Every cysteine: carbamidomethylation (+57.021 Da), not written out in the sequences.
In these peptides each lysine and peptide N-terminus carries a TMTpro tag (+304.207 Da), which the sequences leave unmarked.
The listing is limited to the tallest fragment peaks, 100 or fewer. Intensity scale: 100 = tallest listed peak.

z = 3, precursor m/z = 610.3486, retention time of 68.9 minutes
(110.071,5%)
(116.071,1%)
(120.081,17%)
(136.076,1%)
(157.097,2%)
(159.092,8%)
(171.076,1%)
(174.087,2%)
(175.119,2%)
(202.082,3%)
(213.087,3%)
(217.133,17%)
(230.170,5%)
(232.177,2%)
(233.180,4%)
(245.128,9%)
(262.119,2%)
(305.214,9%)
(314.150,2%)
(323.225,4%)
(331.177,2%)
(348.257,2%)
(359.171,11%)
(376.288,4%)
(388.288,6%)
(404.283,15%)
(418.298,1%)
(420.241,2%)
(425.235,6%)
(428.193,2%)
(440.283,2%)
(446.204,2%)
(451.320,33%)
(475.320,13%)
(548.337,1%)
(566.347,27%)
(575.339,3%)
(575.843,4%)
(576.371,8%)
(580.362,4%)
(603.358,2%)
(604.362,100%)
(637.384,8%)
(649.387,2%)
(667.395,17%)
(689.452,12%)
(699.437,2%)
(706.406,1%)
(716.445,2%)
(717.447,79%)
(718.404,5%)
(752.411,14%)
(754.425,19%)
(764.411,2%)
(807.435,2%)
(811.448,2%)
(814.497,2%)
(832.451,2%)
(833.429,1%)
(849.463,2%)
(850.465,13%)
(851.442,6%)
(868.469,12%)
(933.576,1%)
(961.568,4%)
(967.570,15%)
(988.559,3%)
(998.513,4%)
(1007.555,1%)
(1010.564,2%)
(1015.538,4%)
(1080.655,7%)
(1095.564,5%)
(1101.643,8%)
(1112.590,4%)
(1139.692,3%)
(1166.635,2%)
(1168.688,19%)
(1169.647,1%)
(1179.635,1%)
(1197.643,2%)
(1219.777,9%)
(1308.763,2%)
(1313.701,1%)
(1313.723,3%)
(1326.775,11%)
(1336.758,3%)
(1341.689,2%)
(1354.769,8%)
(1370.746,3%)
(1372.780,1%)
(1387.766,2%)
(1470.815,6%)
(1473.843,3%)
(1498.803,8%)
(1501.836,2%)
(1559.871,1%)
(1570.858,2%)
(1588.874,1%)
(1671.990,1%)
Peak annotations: 451.32 (y1) | 566.35 (y2) | 667.40 (y3) | 754.43 (y4) | 868.47 (y5) | 1015.54 (y6) | 1112.59 (y7) | 404.28 (b1) | 475.32 (b2) | 604.36 (b3) | 717.45 (b4) | 814.50 (b5) | 961.57 (b6) | 548.34 (y2-H2O) | 649.39 (y3-H2O) | 850.47 (y5-H2O) | 851.44 (y5-NH3) | 998.51 (y6-NH3) | 1095.56 (y7-NH3) | 699.44 (b4-H2O) | 376.29 (a1) | 576.37 (a3) | 689.45 (a4) | 933.58 (a6) | 174.09 (NS-CO internal) | 202.08 (NS internal) | 217.13 (PF-CO internal) | 245.13 (PF internal) | 262.12 (FN internal) | 359.17 (PFN internal) | 446.20 (PFNS internal) | 120.08 (immonium F) | 305.21 (cleaved tag)
Interpretation: VAEIPFNSTN[Deamidated]K
Confidence in the match: very strong, 99%
Calculated mass: 1828.0228 Da
Precursor mass error: +0.7 ppm
Share of listed intensity explained: 65%
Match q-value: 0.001
Stretches of unproven order: none

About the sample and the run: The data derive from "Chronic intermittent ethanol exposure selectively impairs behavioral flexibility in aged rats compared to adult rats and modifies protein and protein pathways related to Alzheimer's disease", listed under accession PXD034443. This sample is of Rattus norvegicus origin. The sample: material: hippocampus; time: aged (70 weeks old at start); tmt mix: ethanol gavage and water gavage rats; fraction: 4. Protease for the digest: trypsin. MS/MS acquired on Q Exactive HF.